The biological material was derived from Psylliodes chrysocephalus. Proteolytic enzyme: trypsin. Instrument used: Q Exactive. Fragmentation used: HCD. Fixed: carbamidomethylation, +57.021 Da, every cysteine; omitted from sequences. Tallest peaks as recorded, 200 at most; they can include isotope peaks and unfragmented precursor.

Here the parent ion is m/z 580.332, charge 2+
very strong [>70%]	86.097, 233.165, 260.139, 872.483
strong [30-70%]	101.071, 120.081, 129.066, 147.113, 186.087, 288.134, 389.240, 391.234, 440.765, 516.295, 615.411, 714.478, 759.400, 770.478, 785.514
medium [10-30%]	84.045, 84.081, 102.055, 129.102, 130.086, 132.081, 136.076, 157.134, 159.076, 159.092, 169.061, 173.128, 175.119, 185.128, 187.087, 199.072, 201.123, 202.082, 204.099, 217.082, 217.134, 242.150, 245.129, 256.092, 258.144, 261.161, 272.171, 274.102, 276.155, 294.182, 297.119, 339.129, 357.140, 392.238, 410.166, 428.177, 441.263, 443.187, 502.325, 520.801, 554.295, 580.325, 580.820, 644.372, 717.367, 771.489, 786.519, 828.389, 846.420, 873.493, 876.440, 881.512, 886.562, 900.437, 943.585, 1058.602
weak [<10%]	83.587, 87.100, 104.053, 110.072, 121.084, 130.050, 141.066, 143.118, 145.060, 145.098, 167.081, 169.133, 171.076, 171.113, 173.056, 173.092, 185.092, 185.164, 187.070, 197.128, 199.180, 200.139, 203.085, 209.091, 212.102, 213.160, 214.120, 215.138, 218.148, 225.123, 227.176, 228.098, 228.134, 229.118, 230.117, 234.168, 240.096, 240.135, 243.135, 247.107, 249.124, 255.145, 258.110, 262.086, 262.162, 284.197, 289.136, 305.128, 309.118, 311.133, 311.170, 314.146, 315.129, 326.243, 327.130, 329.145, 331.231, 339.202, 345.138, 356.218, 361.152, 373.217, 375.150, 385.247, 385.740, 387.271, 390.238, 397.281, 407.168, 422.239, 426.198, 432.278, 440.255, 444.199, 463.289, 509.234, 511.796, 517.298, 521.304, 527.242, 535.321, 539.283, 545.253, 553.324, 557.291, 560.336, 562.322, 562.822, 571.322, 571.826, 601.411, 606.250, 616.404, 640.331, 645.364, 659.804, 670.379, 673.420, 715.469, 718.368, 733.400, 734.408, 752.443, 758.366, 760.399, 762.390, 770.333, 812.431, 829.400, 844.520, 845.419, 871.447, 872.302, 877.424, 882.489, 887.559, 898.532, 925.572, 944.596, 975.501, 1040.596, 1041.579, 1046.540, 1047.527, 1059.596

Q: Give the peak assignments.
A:
m/z 84.045: E-H2O immonium
m/z 84.081: K-NH3 immonium
m/z 86.097: L/I immonium
m/z 87.100: L/I immonium 13C
m/z 102.055: E immonium
m/z 129.102: y1-H2O
m/z 130.086: y1-NH3
m/z 147.113: y1
m/z 199.072: b2-H2O
m/z 217.082: b2
m/z 256.092: b3-H2O
m/z 258.144: y2-H2O
m/z 274.102: b3
m/z 276.155: y2
m/z 284.197: internal AVL
m/z 326.243: internal VLI
m/z 345.138: internal N[+0.9840]GTA
m/z 356.218: internal ILE
m/z 357.140: b4-H2O
m/z 375.150: b4
m/z 385.247: internal TAVL
m/z 389.240: y3
m/z 397.281: internal AVLI
m/z 428.177: b5-H2O
m/z 463.289: y9-H2O^2
m/z 502.325: y4
m/z 520.801: y10-H2O^2
m/z 521.304: y10-H2O^2 13C
m/z 527.242: b6-H2O
m/z 545.253: b6
m/z 571.322: p-H2O^2
m/z 571.826: p-H2O^2 13C
m/z 615.411: y5
m/z 640.331: b7-H2O
m/z 714.478: y6
m/z 785.514: y7
m/z 786.519: y7 13C
m/z 886.562: y8
m/z 887.559: y8 13C
m/z 925.572: y9-H2O
m/z 943.585: y9
m/z 944.596: y9 13C
m/z 1040.596: y10-H2O
m/z 1041.579: y10-NH3
m/z 1058.602: y10
m/z 1059.596: y10 13C

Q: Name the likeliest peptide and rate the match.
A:
* TN[+0.9840]GTAVLILEK 0.99

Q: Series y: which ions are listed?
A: y1, y2, y3, y4, y5, y6, y7, y8, y9 and y10.

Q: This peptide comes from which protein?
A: Obscurin (PSYICH_LOCUS8494, A0A9P0GFX6), residues 4189 to 4199.